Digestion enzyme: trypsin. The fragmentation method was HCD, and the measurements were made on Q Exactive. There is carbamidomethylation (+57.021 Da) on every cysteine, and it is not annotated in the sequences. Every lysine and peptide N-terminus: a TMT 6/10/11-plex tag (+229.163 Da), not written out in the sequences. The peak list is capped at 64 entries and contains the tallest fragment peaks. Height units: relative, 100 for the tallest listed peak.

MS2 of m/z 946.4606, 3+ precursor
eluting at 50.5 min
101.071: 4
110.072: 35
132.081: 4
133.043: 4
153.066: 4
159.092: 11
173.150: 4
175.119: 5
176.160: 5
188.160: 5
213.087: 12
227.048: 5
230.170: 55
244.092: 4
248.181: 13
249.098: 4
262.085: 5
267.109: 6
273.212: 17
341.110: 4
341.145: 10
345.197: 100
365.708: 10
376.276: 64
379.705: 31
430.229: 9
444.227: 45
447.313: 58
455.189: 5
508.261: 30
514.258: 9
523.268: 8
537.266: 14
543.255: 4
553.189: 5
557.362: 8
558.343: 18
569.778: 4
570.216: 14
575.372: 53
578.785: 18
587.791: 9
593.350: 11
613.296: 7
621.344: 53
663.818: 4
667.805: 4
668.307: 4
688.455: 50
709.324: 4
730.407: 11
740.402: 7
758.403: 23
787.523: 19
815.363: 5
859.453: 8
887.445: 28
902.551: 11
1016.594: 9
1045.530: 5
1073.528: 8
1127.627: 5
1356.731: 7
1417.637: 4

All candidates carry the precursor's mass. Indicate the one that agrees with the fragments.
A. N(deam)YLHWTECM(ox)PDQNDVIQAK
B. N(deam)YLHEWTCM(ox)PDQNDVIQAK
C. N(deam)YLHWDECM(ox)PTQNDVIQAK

Candidate B: N(deam)YLHEWTCM(ox)PDQNDVIQAK. For the b and y ions, the match counts are 17 for A, 19 for B and 12 for C.

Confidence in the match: 99%
Matched peaks:
m/z 376.28: y1
m/z 447.31: y2
m/z 575.37: y3
m/z 688.46: y4
m/z 787.52: y5
m/z 902.55: y6
m/z 1016.59: y7
m/z 1356.73: y10
m/z 345.20: b1
m/z 508.26: b2
m/z 621.34: b3
m/z 758.40: b4
m/z 379.71: b4++
m/z 887.45: b5
m/z 444.23: b5++
m/z 1073.53: b6
m/z 537.27: b6++
m/z 587.79: b7++
m/z 667.81: b8++
m/z 557.36: y3-H2O
m/z 558.34: y3-NH3
m/z 1127.63: y8-NH3
m/z 578.79: b7-H2O++
m/z 1417.64: b9-CH4SO
m/z 593.35: a3
m/z 730.41: a4
m/z 859.45: a5
m/z 1045.53: a6
m/z 213.09: int PD
m/z 244.09: int DQ
m/z 249.10: int HE-H2O
m/z 262.09: int TC
m/z 267.11: int HE
m/z 341.15: int PDQ
m/z 455.19: int PDQN
m/z 543.26: int YLHE
m/z 570.22: int PDQND
m/z 101.07: Q immonium
m/z 110.07: H immonium
m/z 133.04: C(cam) immonium
m/z 159.09: W immonium
m/z 230.17: cleaved tag
m/z 668.31: b8++ iso1